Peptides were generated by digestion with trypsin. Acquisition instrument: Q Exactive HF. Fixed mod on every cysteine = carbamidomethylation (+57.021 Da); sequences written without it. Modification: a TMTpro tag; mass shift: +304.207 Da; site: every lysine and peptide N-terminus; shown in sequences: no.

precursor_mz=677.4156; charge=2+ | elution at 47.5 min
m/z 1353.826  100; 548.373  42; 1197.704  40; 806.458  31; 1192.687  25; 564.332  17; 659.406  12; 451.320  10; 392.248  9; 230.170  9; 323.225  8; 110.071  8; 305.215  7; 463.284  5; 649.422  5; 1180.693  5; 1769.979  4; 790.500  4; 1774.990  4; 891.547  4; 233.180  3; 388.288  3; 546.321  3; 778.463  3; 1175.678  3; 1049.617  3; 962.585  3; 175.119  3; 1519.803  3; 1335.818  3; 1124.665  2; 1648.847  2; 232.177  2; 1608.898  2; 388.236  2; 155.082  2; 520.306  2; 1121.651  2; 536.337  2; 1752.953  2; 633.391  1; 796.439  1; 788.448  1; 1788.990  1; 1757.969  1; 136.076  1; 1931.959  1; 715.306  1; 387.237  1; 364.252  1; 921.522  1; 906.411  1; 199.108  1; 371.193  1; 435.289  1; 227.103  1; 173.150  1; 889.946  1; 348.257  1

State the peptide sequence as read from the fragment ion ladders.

The neutral mass calculated from the precursor m/z 677.4156 and charge 2+ is 1352.817 Da.

In the y series, reading runs from the C-terminus and begins at water plus a proton (19.018):
y1 451.320: +432.302 = K(+304.21)
y2 548.373: +97.053 = P
y4 790.500: +242.127 = a gap consistent with E + L/I
y5 891.547: +101.047 = T
y6 962.585: +71.038 = A
Interval from the last y ion to the full peptide (MH+): 391.24 = S with the terminal +304.21

b series, N-terminal end first, starting from the mass of a proton (1.007):
b1 392.248: +391.241 = S with the terminal +304.21
b2 463.284: +71.036 = A
b3 564.332: +101.048 = T
b5 806.458: +242.126 = a gap consistent with E + L/I
Beyond the last b ion, up to the whole peptide (MH+, less water): 529.36 = a gap consistent with K(+304.21) + P

Together the steps give SAT(242.126 Da)PK, with each open stretch written as its mass.

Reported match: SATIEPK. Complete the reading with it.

Gap 242.126 -> IE (242.127)
Its calculated mass is 1352.816 Da, and the precursor gives 1352.817.

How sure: near certain
Assignments: [(1353.826, "parent+"), (548.373, "y2+"), (806.458, "b5+"), (564.332, "b3+"), (659.406, "b4-H2O+"), (451.320, "y1+"), (392.248, "b1+"), (305.215, "cleaved tag"), (463.284, "b2+"), (790.500, "y4+"), (891.547, "y5+"), (546.321, "b3-H2O+"), (778.463, "a5+"), (962.585, "y6+"), (536.337, "a3+"), (788.448, "b5-H2O+"), (387.237, "y4-NH3++"), (364.252, "a1+"), (435.289, "a2+")]